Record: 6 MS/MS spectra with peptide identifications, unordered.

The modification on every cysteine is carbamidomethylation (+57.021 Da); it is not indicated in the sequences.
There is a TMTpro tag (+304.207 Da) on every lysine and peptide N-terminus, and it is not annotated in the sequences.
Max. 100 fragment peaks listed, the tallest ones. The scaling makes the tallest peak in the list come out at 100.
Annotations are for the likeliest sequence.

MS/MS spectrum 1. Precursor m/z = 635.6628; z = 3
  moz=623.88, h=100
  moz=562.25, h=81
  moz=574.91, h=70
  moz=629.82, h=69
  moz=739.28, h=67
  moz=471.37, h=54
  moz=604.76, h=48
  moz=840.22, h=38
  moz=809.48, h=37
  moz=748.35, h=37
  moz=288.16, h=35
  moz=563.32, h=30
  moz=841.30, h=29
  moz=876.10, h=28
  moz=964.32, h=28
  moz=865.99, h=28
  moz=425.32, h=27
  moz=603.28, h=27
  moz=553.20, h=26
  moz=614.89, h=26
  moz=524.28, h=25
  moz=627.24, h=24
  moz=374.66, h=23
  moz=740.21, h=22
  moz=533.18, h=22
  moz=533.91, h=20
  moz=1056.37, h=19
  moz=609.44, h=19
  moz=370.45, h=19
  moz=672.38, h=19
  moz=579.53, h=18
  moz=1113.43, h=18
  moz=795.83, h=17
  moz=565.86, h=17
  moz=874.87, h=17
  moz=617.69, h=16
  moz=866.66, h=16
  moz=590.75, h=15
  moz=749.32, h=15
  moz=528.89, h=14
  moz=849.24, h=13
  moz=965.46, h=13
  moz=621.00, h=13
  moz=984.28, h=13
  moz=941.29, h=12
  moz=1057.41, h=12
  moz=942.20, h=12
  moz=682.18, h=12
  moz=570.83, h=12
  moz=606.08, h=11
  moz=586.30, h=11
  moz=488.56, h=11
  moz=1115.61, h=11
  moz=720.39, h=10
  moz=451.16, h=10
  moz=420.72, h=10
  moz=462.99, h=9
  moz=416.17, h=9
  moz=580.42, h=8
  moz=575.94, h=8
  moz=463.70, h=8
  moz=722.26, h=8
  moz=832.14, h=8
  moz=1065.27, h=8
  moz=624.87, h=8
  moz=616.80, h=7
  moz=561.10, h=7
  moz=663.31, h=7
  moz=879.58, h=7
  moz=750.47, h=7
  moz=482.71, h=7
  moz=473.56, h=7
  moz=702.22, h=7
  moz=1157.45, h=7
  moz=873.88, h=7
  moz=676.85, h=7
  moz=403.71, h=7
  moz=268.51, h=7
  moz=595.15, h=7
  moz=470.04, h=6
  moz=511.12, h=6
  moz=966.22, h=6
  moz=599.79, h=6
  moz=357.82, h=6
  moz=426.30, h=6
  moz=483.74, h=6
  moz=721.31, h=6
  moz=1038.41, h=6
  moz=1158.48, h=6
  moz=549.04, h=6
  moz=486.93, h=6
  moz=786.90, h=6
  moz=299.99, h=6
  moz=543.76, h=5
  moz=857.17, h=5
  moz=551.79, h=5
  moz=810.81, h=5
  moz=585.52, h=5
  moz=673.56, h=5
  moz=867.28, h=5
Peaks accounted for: y2 +LR at 288.16, y4 +QH at 553.20, y5 +E at 682.18, y6 +G at 739.28, y7 +T at 840.22, y7²⁺ at 420.72, y8 +T at 941.29, y8²⁺ at 471.37, y9 +D at 1056.37, y9²⁺ at 528.89, y10 +T at 1157.45, y10²⁺ at 579.53, y11²⁺ +W at 672.38, b3 +TGV at 562.25, b4 +W at 748.35, b6 +TD at 964.32, b7²⁺ +T at 533.18, b10²⁺ +TGE at 676.85, b12²⁺ +QH at 809.48, b13²⁺ +L at 865.99, y9-H2O at 1038.41, b7-H2O²⁺ at 524.28, b8-H2O²⁺ at 574.91, b9-H2O²⁺ at 603.28, a4 at 720.39, y3 or b5²⁺ at 425.32, precursor-H2O³⁺ at 629.82, b3 13C at 563.32, y6 13C at 740.21, b4 13C at 749.32, b6 13C at 965.46, y9 13C at 1057.41, y10 13C at 1158.48
Proposed peptide: TGVWTDTTGEQHLR (99%)
Precursor error: -2.5 ppm
Bond coverage: 10 of 13
Observed mass: 1903.967 Da

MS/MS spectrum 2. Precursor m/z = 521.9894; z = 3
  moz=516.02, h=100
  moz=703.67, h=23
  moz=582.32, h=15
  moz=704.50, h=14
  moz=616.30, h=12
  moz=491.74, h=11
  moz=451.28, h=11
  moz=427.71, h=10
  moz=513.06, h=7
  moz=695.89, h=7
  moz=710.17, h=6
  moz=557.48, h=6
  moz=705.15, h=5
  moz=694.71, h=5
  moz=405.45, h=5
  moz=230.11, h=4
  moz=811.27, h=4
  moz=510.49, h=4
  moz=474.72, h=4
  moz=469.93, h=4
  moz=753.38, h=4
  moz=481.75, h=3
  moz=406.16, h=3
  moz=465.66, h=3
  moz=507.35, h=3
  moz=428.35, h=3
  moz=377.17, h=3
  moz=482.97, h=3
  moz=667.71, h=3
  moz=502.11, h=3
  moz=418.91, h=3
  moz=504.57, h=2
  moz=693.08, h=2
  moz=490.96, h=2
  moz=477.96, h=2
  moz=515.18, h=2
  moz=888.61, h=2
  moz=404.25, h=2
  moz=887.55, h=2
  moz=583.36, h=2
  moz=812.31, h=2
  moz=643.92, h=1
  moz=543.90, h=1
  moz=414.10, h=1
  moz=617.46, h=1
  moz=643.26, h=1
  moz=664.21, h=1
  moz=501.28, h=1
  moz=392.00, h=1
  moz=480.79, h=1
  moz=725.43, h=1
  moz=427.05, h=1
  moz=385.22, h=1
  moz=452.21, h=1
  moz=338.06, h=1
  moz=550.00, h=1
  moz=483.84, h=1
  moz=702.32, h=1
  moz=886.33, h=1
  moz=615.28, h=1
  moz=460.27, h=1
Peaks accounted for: y1 +K at 451.28, y2 +M at 582.32, y3 +Q at 710.17, y4 +T at 811.27, y4²⁺ at 406.16, y5²⁺ +H at 474.72, b3 +VIV at 616.30, b4 +H at 753.38, b4²⁺ at 377.17, b5²⁺ +T at 427.71, b6²⁺ +Q at 491.74, b7²⁺ +M at 557.48, precursor-H2O³⁺ at 516.02, y1 13C at 452.21, y2 13C at 583.36, b3 13C at 617.46, y4 13C at 812.31
Proposed peptide: VIVHTQMK (95%)
Precursor error: +0.0 ppm
Bond coverage: 5 of 7
Observed mass: 1562.946 Da

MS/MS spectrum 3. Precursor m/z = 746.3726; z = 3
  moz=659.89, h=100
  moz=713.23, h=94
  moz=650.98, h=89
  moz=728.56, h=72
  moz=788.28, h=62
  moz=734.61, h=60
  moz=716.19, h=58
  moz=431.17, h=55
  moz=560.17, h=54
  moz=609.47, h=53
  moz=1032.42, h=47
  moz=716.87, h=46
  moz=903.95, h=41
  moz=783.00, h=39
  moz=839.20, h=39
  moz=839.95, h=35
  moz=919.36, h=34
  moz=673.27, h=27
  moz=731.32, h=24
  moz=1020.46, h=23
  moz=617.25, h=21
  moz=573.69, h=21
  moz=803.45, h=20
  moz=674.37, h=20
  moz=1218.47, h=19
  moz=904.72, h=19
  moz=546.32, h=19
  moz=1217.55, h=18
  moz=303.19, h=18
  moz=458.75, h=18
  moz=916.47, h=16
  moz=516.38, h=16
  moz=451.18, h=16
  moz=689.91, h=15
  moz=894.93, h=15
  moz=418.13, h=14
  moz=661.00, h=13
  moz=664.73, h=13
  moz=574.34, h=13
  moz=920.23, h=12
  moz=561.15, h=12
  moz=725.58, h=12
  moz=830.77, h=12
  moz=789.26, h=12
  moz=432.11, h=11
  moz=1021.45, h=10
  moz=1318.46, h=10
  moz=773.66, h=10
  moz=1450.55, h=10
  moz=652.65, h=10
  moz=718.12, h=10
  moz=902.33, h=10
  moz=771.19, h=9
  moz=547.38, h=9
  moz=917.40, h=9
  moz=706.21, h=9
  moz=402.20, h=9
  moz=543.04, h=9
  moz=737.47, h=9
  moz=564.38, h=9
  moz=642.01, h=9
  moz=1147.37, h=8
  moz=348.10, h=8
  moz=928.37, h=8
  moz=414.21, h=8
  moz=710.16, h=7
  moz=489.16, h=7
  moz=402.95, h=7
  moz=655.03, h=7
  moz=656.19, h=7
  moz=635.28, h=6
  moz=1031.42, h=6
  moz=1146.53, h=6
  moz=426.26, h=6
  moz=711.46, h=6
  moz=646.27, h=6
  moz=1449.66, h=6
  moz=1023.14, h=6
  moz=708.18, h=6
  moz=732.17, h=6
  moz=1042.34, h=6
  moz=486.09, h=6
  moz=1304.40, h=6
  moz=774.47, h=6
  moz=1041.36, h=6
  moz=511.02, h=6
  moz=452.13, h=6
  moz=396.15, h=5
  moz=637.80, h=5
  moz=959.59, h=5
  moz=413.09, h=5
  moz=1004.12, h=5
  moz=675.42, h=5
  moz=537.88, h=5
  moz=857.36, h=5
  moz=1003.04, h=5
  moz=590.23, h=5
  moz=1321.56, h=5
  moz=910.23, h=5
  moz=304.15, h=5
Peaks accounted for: y2 +QR at 303.19, y3 +Q at 431.17, y4 +E at 560.17, y5 +L at 673.27, y6 +D at 788.28, y7 +M at 919.36, y8 +T at 1020.46, y11 +DDA at 1321.56, y12²⁺ +L at 718.12, b1 +L at 418.13, b4 +QQE at 803.45, b4²⁺ at 402.20, b5 +L at 916.47, b5²⁺ at 458.75, b6 +D at 1031.42, b6²⁺ at 516.38, b7 +D at 1146.53, b8 +A at 1217.55, b8²⁺ at 609.47, b9²⁺ +T at 659.89, b10 +M at 1449.66, b10²⁺ at 725.58, b11²⁺ +D at 783.00, b12²⁺ +L at 839.20, b13²⁺ +E at 903.95, b15²⁺ +QQ at 1032.42, y3-H2O at 413.09, y3-NH3 at 414.21, y7-NH3 at 902.33, b9-H2O²⁺ at 650.98, b13-H2O²⁺ at 894.93, a3 at 646.27, b2 or y9²⁺ at 546.32, y3 13C at 432.11, y4 13C at 561.15, y6 13C at 789.26, b5 13C at 917.40, y7 13C at 920.23, y8 13C at 1021.45
Proposed peptide: LQQELDDATMDLEQQR (99%)
Precursor error: -0.3 ppm
Bond coverage: 13 of 15
Observed mass: 2236.096 Da

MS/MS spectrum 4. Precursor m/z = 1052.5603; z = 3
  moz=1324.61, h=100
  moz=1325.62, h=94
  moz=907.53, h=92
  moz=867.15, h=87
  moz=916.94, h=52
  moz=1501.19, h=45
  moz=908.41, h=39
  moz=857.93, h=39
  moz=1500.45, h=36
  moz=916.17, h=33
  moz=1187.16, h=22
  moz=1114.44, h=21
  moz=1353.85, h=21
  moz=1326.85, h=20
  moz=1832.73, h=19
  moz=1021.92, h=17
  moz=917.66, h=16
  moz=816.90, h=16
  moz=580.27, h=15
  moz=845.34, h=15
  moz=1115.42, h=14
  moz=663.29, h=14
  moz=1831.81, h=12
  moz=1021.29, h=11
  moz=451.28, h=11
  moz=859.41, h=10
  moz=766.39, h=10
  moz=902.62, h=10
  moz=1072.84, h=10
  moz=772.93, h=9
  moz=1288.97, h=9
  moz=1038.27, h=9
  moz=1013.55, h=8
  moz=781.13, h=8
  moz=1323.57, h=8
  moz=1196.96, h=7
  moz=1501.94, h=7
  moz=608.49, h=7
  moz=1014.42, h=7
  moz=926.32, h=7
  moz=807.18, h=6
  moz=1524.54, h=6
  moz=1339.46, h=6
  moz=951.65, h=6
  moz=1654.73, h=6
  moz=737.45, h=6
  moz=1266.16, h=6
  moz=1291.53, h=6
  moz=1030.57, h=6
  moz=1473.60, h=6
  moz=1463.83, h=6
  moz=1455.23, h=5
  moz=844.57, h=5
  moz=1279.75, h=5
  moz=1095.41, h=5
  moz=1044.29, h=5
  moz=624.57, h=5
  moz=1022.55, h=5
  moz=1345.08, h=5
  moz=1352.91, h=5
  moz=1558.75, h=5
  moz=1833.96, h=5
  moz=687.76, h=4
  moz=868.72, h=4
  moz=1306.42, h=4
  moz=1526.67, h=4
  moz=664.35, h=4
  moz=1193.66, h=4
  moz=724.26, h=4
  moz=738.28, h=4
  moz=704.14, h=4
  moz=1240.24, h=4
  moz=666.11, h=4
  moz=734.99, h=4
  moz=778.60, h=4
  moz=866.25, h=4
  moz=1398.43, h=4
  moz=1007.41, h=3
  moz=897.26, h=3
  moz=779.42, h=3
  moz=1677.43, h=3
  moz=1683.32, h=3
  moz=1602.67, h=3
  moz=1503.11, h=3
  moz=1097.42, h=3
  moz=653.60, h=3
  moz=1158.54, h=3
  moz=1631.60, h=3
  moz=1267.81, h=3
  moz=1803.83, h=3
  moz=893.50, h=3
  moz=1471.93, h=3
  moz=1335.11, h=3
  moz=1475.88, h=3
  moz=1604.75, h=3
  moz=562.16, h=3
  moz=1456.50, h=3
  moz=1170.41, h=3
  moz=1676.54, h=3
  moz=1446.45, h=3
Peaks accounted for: y1 +K at 451.28, y2 +E at 580.27, y4 +SV at 766.39, y5 +C at 926.32, y6 +S at 1013.55, y7 +T at 1114.44, y9 +PI at 1324.61, y9²⁺ at 663.29, y20²⁺ at 1267.81, y20³⁺ at 845.34, b10 at 1473.60, b11²⁺ +S at 781.13, b12²⁺ +A at 816.90, b13²⁺ +T at 867.15, b14 +V at 1831.81, b14²⁺ at 916.94, b16²⁺ +PI at 1021.92, b21²⁺ at 1288.97, y7-NH3 at 1097.42, b7-NH3 at 1158.54, b13-H2O²⁺ at 857.93, b14-H2O²⁺ at 907.53, y6 13C at 1014.42, y9 13C at 1325.62
Proposed peptide: ETSRPNWAQVSATVPITSCSVEK (99%)
Precursor error: +0.4 ppm
Bond coverage: 12 of 22
Observed mass: 3154.659 Da

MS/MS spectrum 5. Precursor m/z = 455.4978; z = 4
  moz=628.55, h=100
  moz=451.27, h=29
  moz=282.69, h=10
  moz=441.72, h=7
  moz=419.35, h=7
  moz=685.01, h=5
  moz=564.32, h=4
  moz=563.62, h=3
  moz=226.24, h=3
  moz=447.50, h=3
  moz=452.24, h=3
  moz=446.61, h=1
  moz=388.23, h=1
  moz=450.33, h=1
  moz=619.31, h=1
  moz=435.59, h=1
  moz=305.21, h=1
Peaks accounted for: y1 +K at 451.27, y1²⁺ at 226.24, y2 +I at 564.32, y2²⁺ at 282.69, b6²⁺ at 563.62, b7²⁺ +E at 628.55, y1 13C at 452.24
Proposed peptide: EDRYEEEIK (90%)
Precursor error: -1.9 ppm
Bond coverage: 3 of 8
Observed mass: 1817.962 Da

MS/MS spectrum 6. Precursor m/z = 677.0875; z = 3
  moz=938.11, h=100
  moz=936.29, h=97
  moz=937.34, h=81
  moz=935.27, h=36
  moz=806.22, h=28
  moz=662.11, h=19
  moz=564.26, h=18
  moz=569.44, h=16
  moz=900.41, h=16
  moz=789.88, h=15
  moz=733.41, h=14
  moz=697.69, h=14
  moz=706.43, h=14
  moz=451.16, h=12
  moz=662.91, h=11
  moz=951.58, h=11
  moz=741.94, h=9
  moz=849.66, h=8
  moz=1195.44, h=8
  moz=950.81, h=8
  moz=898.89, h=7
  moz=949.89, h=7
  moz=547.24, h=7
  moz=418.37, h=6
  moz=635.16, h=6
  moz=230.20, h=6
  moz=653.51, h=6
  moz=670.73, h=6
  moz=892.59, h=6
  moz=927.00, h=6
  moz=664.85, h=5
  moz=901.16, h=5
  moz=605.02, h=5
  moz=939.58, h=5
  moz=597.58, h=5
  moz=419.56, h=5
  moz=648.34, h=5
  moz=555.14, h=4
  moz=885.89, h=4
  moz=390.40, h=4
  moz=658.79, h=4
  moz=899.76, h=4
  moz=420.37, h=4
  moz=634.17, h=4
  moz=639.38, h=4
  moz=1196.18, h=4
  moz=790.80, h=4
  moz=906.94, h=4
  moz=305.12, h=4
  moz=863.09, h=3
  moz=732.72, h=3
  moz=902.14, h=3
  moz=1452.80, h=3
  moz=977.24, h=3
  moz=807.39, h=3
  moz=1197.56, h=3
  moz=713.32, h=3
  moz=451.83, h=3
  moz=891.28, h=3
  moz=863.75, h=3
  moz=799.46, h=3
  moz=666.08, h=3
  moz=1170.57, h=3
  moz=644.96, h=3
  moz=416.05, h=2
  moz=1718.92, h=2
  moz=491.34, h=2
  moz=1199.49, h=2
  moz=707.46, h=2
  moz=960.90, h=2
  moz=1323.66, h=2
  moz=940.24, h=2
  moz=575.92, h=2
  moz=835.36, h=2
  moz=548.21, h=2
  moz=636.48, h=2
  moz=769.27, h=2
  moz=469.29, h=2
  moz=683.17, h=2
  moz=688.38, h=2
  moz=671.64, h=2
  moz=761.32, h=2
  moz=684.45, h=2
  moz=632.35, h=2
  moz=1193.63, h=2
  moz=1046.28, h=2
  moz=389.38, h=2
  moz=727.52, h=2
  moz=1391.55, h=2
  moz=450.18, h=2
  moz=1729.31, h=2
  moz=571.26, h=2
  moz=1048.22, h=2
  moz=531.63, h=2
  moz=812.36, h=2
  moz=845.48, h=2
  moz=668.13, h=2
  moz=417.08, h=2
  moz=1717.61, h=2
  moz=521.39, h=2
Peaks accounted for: y1 +K at 451.16, y2 +L at 564.26, y4 +AA at 706.43, y5 +E at 835.36, y6 +G at 892.59, y8²⁺ +TK at 713.32, y9²⁺ +G at 741.94, y10²⁺ +E at 806.22, b5²⁺ at 569.44, b7 +GE at 1323.66, b7²⁺ at 662.11, b8²⁺ +A at 697.69, b9²⁺ +A at 733.41, b10²⁺ +L at 789.88, y4 13C at 707.46
Proposed peptide: IEGTKGEAALK (99%)
Precursor error: +0.3 ppm
Bond coverage: 9 of 10
Observed mass: 2028.241 Da

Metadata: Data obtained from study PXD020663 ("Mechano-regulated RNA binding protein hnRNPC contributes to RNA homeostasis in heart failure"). This one is from Homo sapiens. The study asks how extracellular matrix remodelling in heart failure changes the RNA-binding protein hnRNPC, its localisation to the sarcomeric Z-disk, and alternative splicing. The proteomics part uses hnRNPC immunoprecipitation and TMT-labelled quantitative proteomics. Peptides were generated by digestion with trypsin. Fragmentation was carried out by CID, with Orbitrap Fusion Lumos as the instrument. Fragment m/z values are accurate only to about 0.5.